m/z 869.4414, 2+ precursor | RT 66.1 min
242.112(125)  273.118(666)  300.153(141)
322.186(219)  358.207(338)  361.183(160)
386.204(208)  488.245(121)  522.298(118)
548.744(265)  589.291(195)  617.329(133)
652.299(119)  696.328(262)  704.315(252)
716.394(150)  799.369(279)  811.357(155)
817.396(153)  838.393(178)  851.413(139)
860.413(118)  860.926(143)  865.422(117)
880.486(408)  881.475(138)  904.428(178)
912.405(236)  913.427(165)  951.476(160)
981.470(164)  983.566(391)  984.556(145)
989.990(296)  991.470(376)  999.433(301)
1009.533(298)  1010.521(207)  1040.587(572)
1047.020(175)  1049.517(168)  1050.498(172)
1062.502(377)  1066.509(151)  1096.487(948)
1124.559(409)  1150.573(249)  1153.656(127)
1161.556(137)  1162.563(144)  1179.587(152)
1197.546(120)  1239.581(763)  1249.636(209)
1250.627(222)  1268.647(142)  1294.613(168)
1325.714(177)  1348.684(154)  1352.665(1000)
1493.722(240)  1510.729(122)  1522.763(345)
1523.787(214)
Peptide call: SQGILDDEGSTLSFLR (prob. 0.90)
Modified residues: none | Theoretical neutral mass: 1736.8581 Da | Mass error: +5.8 ppm | Matched intensity: 31% | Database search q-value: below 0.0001 | Source protein: DUF1995 domain-containing protein (PHATR_44212, B5Y5Q7) | Position in protein: 342-357 | Protein's organism: Phaeodactylum tricornutum | Order not fixed by the main ion series: S1-Q2, G9-L12, S13-R16
Annotation:
- y4, 522.298
- y8, 880.486
- y9, 1009.533
- y10, 1124.559
- y11, 1239.581
- y12, 1352.665
- y14, 1522.763
- b3, 273.118
- b4, 386.204
- y15-NH3^2+, 817.396
- a4, 358.207
- precursor-NH3^2+, 860.926
Likely co-fragmented peptide: NTGHLEFPLSSYVM[Oxidation]AGSADNGFVASSIDESTPR (4+), giving y5 589.291, b6 652.299, y6 704.315, b7 799.369, y8 904.428, y9 991.470, y10 1062.502

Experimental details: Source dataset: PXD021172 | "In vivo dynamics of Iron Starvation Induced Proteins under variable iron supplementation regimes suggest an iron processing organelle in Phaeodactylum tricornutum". Derived from Phaeodactylum tricornutum. The sample: material: cells. Proteins were subjected to digestion with trypsin. Source instrument: Q Exactive Plus.